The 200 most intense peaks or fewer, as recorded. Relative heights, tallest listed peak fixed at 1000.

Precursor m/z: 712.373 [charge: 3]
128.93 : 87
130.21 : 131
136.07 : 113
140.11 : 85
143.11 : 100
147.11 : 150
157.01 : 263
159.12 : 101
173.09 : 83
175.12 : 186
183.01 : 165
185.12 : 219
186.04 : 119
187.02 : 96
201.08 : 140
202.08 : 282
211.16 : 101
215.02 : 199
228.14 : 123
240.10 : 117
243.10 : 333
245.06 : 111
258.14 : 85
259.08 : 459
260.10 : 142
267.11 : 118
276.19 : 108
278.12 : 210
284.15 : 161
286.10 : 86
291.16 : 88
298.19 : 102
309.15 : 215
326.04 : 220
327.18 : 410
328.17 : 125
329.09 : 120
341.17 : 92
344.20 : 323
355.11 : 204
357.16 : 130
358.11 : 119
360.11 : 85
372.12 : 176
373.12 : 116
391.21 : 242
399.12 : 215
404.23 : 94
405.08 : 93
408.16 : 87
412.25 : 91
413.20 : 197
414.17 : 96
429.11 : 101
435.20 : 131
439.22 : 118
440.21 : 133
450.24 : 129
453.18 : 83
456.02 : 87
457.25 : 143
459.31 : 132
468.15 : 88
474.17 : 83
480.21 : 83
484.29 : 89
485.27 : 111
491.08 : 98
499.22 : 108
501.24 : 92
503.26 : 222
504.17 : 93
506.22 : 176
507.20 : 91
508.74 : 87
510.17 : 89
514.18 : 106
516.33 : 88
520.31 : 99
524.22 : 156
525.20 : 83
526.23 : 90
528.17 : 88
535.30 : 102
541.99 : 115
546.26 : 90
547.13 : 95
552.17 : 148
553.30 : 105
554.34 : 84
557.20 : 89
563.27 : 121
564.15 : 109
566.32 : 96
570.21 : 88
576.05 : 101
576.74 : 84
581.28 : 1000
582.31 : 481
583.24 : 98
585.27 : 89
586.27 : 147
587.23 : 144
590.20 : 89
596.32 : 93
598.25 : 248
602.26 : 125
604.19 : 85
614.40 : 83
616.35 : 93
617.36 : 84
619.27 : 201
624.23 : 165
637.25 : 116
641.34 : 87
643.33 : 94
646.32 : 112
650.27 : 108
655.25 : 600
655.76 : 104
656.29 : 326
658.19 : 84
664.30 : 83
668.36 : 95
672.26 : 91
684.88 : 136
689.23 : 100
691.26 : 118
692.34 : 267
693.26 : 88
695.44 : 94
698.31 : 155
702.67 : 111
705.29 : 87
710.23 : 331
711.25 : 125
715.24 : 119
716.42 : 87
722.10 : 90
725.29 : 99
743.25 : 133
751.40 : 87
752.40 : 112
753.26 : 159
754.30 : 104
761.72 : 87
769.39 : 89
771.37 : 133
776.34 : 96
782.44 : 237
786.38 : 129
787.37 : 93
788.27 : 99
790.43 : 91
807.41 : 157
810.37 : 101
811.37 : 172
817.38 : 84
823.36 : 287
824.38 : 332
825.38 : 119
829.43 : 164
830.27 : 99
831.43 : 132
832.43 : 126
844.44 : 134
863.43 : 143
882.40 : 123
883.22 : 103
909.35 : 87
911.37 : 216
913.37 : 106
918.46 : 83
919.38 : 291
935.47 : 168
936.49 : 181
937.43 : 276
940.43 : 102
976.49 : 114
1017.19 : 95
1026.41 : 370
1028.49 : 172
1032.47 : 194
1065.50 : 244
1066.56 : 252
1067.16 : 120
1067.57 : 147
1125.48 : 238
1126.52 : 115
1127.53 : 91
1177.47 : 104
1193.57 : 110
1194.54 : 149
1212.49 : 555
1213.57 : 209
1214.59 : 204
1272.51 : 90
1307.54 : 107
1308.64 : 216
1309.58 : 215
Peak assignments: y(1) (147.11), b(2) (202.08), b(5)++ or y(4)++ (243.10), b(3) (259.08), y(2) (276.19), a(4) (344.20), b(4) (372.12), y(3) (413.20), y(4) (484.29), b(5) (485.27), y(5) (581.28), y(5) isotope (582.31), b(6)-H2O (596.32), y(6) (710.23), y(6) isotope (711.25), b(7) (715.24), b(8)-H2O (810.37), y(7) (823.36), y(15)++ (882.40), y(8) (936.49), y(9) (1065.50), y(10) (1193.57), y(11) (1307.54)
Top hit: SNGIIETINQELLEPAHEK
Estimated probability: 98%
Mods: none | Share of listed intensity explained: 19% | Bond coverage: 16 of 18 | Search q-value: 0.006 | Protein: Uncharacterized protein (Tery_3924, Q10XR8) | Species: Trichodesmium erythraeum | Order taken from the database: S1-N2, E6-T7

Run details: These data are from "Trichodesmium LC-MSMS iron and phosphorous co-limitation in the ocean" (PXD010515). The biological material was derived from Trichodesmium erythraeum IMS101. The sample: strain: IMS101. The enzyme used for digestion was trypsin. The instrument was Orbitrap Fusion. Fragment m/z values are accurate only to about 0.5.